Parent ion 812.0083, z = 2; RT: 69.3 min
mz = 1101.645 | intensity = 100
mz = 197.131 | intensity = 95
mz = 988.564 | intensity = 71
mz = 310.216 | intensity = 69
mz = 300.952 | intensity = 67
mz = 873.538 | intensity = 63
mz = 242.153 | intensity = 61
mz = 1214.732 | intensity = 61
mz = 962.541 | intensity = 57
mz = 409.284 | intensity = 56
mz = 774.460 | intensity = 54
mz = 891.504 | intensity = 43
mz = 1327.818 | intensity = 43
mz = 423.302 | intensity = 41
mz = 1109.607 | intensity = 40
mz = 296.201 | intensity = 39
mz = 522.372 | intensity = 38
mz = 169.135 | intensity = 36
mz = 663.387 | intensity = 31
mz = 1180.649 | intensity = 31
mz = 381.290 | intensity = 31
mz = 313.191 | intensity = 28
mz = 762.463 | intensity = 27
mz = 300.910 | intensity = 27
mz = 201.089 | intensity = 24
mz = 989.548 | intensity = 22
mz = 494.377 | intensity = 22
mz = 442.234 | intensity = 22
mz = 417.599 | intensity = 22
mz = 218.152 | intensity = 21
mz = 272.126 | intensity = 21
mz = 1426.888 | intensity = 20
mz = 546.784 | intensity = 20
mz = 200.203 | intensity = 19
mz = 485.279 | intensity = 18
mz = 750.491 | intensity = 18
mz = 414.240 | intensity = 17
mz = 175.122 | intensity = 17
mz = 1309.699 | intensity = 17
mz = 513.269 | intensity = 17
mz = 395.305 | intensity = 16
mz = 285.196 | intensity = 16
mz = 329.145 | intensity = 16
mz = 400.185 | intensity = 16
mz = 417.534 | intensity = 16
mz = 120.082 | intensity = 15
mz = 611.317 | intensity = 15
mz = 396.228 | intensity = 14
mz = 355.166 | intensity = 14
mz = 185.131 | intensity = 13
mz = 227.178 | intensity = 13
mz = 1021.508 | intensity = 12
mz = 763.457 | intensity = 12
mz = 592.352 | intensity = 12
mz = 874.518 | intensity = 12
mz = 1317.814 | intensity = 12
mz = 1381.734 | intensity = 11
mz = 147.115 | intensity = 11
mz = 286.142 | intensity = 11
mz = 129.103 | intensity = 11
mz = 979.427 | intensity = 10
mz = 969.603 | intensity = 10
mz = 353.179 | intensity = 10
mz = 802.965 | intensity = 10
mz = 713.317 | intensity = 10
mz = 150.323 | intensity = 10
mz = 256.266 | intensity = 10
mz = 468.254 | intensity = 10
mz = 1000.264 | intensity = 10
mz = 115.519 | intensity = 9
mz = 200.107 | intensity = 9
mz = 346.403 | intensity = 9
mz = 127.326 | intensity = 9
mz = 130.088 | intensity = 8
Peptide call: VPVLIIDVPLLFER
Confidence in the match: 99%
Mods: none
Molecular formula: C79H131N17O19
Calculated mass: 1621.9807 Da
Precursor error: +13.1 ppm
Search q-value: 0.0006
Observed mass: 1622.002 Da
Ion assignments: 120.082: Imm-F, 169.135: a2, 175.122: y1, 197.131: b2, 296.201: b3, 310.216: int PVL, 381.290: a4, 409.284: b4, 423.302: int PVLI, 494.377: a5, 522.372: b5, 750.491: b7, 774.460: y6, 873.538: y7, 988.564: y8, 1101.645: y9, 1214.732: y10, 1327.818: y11, 1426.888: y12

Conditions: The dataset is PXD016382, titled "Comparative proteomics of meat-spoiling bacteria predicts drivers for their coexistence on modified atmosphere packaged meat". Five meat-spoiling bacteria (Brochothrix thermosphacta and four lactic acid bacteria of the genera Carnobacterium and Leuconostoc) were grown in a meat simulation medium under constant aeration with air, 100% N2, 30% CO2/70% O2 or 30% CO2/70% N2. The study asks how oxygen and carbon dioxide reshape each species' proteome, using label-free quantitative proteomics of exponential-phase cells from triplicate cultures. Conditions of this sample: material: bacterial cells; medium: meat simulation medium; time: exponential growth phase. The protein sample was treated with trypsin for digestion. MS/MS on Q Exactive HF-X, fragmentation by HCD.